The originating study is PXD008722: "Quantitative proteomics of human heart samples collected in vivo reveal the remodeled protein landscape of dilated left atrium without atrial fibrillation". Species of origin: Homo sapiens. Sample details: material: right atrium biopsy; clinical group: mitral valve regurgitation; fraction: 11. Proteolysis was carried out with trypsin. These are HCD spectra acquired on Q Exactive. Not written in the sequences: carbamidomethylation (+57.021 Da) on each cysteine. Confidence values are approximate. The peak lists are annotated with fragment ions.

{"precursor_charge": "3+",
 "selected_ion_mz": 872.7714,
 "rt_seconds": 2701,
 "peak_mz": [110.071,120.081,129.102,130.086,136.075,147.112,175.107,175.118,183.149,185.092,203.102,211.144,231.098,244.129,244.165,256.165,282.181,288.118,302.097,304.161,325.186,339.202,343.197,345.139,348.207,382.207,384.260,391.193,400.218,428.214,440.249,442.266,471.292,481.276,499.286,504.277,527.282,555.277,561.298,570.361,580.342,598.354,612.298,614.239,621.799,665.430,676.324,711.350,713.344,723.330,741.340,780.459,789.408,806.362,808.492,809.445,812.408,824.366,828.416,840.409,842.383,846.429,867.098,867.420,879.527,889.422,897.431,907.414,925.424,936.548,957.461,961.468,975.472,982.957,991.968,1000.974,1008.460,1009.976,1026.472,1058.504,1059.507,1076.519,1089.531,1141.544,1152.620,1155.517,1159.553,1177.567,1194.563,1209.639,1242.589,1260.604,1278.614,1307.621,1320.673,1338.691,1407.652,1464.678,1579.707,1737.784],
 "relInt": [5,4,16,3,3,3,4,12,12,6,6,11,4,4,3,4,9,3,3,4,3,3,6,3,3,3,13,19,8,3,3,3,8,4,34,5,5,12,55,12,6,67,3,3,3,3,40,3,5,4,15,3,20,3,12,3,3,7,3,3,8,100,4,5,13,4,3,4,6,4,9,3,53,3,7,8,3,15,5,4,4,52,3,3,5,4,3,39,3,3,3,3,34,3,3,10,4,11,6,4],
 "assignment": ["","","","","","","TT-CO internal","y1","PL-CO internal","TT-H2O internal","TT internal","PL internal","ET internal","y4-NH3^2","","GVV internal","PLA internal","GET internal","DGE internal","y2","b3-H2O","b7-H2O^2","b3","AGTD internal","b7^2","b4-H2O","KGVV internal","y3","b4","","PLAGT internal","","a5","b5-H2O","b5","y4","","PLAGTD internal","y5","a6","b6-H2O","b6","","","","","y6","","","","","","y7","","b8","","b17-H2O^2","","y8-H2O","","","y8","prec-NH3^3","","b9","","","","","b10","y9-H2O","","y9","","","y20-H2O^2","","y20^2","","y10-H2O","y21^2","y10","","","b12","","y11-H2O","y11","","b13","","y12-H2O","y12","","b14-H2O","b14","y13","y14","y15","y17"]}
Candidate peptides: {"VDKGVVPLAGTDGETTTQ[Deamidated]GLDGLSER": "99%"}
PTMs: deamidation on Q18 | Chemical formula: C109H182N30O44 | Calculated mass: 2615.2926 Da | Precursor error: -0.1 ppm | Backbone bonds with an ion: 23 of 25 | Protein: Fructose-bisphosphate aldolase C (ALDOC, P09972) | Location: 109-134 | Precursor neutral mass: 2615.292 Da | Order not fixed by the main ion series: V1-K3